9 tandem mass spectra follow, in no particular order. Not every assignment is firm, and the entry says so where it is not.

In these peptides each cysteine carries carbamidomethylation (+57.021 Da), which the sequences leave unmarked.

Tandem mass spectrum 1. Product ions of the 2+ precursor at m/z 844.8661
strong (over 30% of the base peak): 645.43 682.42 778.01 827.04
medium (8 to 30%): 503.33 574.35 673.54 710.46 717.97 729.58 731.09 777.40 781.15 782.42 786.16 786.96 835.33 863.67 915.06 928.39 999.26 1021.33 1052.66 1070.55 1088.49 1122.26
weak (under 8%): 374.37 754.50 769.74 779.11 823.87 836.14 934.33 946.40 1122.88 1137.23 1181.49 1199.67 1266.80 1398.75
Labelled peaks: 374.37 -> y3 | 503.33 -> y4 | 574.35 -> y5 | 645.43 -> y6 | 863.67 -> y8 | 934.33 -> y9 | 1021.33 -> y10 | 1266.80 -> y13 | 682.42 -> y14^2 | 717.97 -> y15^2 | 946.40 -> b11-H3PO4 | 1088.49 -> b13-H3PO4
Best candidate: S(+79.97)SAPGSTSAAFAAEQAR
P(correct): 0.75
Competing matches: SS(+79.97)APGSTSAAFAAEQAR, 0.20

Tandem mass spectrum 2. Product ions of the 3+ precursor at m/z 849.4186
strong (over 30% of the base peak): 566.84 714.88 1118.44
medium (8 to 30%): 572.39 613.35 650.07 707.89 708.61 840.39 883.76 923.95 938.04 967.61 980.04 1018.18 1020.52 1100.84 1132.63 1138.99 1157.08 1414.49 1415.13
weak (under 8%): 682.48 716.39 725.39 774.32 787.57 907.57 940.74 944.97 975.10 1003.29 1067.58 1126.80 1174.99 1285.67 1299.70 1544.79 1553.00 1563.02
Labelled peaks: 1132.63 -> y10 | 566.84 -> y10^2 | 714.88 -> y13^2 | 883.76 -> y16^2 | 967.61 -> y17^2 | 1018.18 -> y18^2 | 1067.58 -> y19^2 | 613.35 -> b6 | 1118.44 -> b10 | 1414.49 -> b13 | 1100.84 -> b20^2 | 1157.08 -> b21^2 | 774.32 -> y7-NH3 | 682.48 -> b7-H3PO4 | 907.57 -> b9-H3PO4 | 1020.52 -> b10-H3PO4 | 707.89 -> b13^2 or b14-H3PO4^2
Best candidate: ALEVVTS(+79.97)PQLPQAPEDPFEALSK
P(correct): 0.90

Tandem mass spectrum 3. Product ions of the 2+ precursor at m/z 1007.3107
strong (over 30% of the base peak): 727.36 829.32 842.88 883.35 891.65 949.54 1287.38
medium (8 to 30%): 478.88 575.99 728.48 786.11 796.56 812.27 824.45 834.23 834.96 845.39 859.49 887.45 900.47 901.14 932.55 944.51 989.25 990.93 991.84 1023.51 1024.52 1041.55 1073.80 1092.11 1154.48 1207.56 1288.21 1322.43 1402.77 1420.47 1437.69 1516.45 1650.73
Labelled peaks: 478.88 -> y4 | 1287.38 -> y10 | 727.36 -> b6 | 1023.51 -> b8 | 1420.47 -> b11 | 1650.73 -> b13 | 883.35 -> b14^2 | 575.99 -> y5-H2O | 859.49 -> y14-H3PO4^2 | 796.56 -> b7-H3PO4 | 1207.56 -> b10-H3PO4 | 1322.43 -> b11-H3PO4 | 1437.69 -> b12-H3PO4 | 834.23 -> b14-H3PO4^2 | 891.65 -> b15-H3PO4^2 | 728.48 -> b6 M+1
Best candidate: VVYHEVS(+79.97)ES(+79.97)DDDDDDD
P(correct): 0.98

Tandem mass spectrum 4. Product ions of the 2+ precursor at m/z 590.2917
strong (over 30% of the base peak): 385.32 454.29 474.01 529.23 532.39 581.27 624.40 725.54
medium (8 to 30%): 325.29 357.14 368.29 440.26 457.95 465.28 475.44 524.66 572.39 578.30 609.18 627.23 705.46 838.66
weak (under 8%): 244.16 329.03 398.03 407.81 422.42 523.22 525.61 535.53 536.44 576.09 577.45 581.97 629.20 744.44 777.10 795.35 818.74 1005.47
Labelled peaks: 385.32 -> y3 | 624.40 -> y6 | 725.54 -> y7 | 838.66 -> y8 | 627.23 -> b6 | 795.35 -> b8 | 368.29 -> y3-NH3 | 536.44 -> y5-NH3 | 454.29 -> y9-H3PO4^2 | 244.16 -> b3-H3PO4 | 357.14 -> b4-H3PO4 | 529.23 -> b6-H3PO4 | 609.18 -> b6-H2O | 581.27 -> precursor-H2O^2
Best candidate: SSS(+79.97)LTAPAPLR
P(correct): 0.65
Competing matches: SS(+79.97)SLTAPAPLR, 0.15; S(+79.97)SSLTAPAPLR, 0.15

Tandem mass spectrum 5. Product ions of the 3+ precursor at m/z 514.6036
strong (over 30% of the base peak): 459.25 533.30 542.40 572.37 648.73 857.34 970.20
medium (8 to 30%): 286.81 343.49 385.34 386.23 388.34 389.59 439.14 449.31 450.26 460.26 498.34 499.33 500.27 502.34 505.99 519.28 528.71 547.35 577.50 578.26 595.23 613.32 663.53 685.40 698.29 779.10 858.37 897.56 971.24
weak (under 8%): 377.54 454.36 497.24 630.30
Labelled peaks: 388.34 -> y4 | 459.25 -> y5 | 572.37 -> y6 | 286.81 -> y6^2 | 685.40 -> y7 | 343.49 -> y7^2 | 897.56 -> y9 | 449.31 -> y9^2 | 595.23 -> y12^2 | 857.34 -> b8 | 542.40 -> b10^2 | 613.32 -> b12^2 | 648.73 -> b13^2 | 698.29 -> b14^2 | 547.35 -> b6-H3PO4 | 533.30 -> b10-H2O^2 | 528.71 -> b11-H3PO4^2 | 460.26 -> y5 M+1 | 858.37 -> b8 M+1
Best candidate: SVS(+79.97)PPPPDLIAAAVK
P(correct): 0.80
Competing matches: S(+79.97)VSPPPPDLIAAAVK, 0.20

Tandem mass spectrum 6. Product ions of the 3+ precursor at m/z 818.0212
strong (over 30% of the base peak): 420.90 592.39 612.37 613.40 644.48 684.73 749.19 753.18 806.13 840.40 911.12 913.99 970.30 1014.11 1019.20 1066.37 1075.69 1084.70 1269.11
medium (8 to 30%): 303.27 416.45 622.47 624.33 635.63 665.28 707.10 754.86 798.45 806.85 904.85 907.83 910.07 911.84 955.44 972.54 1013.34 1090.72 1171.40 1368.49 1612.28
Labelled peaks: 303.27 -> y2 | 416.45 -> y3 | 644.48 -> y5 | 840.40 -> y7 | 420.90 -> y7^2 | 955.44 -> y8 | 1084.70 -> y9 | 592.39 -> y10^2 | 972.54 -> y17^2 | 624.33 -> b7 | 635.63 -> b13^2 | 1368.49 -> b14 | 684.73 -> b14^2 | 749.19 -> b15^2 | 904.85 -> b18^2 | 1019.20 -> b20^2 | 1075.69 -> b21^2 | 1171.40 -> b13-H3PO4 | 970.30 -> b20-H3PO4^2 | 1090.72 -> b22-H3PO4^2
Best candidate: AS(+79.97)AGAADDSDNDVVEDPVDLLQR
P(correct): 0.80
Competing matches: ASAGAADDS(+79.97)DNDVVEDPVDLLQR, 0.10

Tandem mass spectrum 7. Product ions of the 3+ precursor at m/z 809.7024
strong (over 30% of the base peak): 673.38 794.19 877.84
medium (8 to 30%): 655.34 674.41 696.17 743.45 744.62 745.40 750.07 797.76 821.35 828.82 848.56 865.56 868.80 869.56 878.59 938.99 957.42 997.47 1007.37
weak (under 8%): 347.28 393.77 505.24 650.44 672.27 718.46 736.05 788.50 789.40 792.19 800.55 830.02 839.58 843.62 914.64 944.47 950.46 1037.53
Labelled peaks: 347.28 -> y3 | 505.24 -> y5 | 673.38 -> y7 | 393.77 -> y8^2 | 914.64 -> y10 | 736.05 -> y16^2 | 848.56 -> y19^2 | 950.46 -> y21^2 | 1007.37 -> y22^2 | 957.42 -> b12 | 821.35 -> b20^2 | 877.84 -> b21^2 | 997.47 -> b24^2 | 655.34 -> y7-H2O | 828.82 -> b21-H3PO4^2 | 868.80 -> b21-H2O^2 | 674.41 -> y7 M+1
Best candidate: AAGSGALGM(+15.99)PGASSTS(+79.97)GGGALPAASATR
P(correct): 0.30
Competing matches: AAGSGALGM(+15.99)PGAS(+79.97)STSGGGALPAASATR, 0.25; AAGSGALGM(+15.99)PGASS(+79.97)TSGGGALPAASATR, 0.20; AAGSGALGM(+15.99)PGASST(+79.97)SGGGALPAASATR, 0.15; none of these, 0.10

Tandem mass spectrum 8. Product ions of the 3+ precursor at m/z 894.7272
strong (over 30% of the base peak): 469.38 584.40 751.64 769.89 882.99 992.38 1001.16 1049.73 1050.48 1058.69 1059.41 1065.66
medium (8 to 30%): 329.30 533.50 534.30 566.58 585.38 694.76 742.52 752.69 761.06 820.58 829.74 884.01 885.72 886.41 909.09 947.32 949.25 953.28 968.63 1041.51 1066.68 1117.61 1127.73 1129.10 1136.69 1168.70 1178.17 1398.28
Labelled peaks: 329.30 -> y3 | 584.40 -> y6 | 968.63 -> y11 | 1065.66 -> y12 | 533.50 -> y12^2 | 909.09 -> y21^2 | 1058.69 -> y24^2 | 886.41 -> b19^2 | 469.38 -> b5-H3PO4 | 1001.16 -> b23-H3PO4^2 | 1168.70 -> b26-H2O^2 | 585.38 -> y6 M+1 | 1066.68 -> y12 M+1
Best candidate: RS(+79.97)GSVPTTPGGTASGGS(+79.97)PGAAGQPGTPGR
P(correct): 0.25
Competing matches: RSGS(+79.97)VPTTPGGTASGGS(+79.97)PGAAGQPGTPGR, 0.20; RS(+79.97)GSVPTT(+79.97)PGGTASGGSPGAAGQPGTPGR, 0.10; RSGS(+79.97)VPTT(+79.97)PGGTASGGSPGAAGQPGTPGR, 0.05; none of these, 0.40

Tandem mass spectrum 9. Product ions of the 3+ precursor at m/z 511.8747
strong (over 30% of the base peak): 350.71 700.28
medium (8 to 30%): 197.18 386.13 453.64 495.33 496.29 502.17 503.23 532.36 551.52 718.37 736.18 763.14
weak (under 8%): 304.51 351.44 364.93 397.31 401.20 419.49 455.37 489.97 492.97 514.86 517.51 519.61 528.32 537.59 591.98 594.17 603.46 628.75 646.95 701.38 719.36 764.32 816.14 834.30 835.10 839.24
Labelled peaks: 532.36 -> y4 | 603.46 -> y5 | 700.28 -> y6 | 350.71 -> y6^2 | 386.13 -> y7^2 | 763.14 -> b6 | 834.30 -> b7 | 551.52 -> b10^2 | 701.38 -> y6 M+1 | 764.32 -> b6 M+1
Best candidate: TS(+79.97)SYDEAPAVEER
P(correct): 0.35
Competing matches: TSS(+79.97)YDEAPAVEER, 0.30; T(+79.97)SSYDEAPAVEER, 0.20; TSSY(+79.97)DEAPAVEER, 0.10

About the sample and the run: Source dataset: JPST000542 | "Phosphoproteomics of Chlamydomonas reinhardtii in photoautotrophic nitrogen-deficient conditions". The study asks which phosphorylation events depend on the kinase TAR1 in Chlamydomonas reinhardtii under photoautotrophic nitrogen-deficient conditions with air containing 5% CO2. Wild type, the tar1-1 mutant and a third line (C1, probably a complemented line) were sampled at 0, 0.5 and 6 h, with four replicates each, for phosphoproteomics. Digestion: trypsin. Note that the instrument was LTQ Orbitrap. The fragment scans are low resolution (about ±0.5 m/z).